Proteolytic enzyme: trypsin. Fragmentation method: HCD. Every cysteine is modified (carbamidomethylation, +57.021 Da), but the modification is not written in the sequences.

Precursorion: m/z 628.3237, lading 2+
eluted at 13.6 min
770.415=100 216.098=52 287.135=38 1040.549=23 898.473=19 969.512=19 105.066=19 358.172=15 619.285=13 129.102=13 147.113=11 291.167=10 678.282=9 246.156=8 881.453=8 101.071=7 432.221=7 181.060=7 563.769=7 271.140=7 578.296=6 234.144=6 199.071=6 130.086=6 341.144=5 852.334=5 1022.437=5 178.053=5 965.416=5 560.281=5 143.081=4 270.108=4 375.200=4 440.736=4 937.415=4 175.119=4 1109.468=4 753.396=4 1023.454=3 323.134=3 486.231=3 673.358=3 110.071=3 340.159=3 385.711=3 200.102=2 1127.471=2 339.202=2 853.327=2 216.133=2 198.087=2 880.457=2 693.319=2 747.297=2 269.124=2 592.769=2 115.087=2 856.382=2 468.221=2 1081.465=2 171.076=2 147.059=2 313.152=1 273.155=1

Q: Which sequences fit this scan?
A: SQAAQPLQGEAR, almost certain

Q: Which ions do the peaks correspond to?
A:
ion	m/z
y7	770.42
b2	216.10
b3	287.14
y10	1040.55
y8	898.47
y9	969.51
b4	358.17
y2	246.16
b9	881.45
imm(Q)	101.07
y4	432.22
QAA internal	271.14
b2-NH3	199.07
b4-NH3	341.14
y5	560.28
AA internal	143.08
b3-NH3	270.11
y3	375.20
y8-H2O 2+	440.74
y1	175.12
y7-NH3	753.40
b5	486.23
y6	673.36
b4-H2O	340.16
y7 2+	385.71
QA internal	200.10
QPL internal	339.20
b2-H2O	198.09
y8-H2O	880.46
b3-H2O	269.12
AA-CO internal	115.09
b5-H2O	468.22

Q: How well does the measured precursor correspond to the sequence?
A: The mass error is +0.9 ppm, as the calculated m/z is 628.3231.

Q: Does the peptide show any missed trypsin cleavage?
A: None were missed.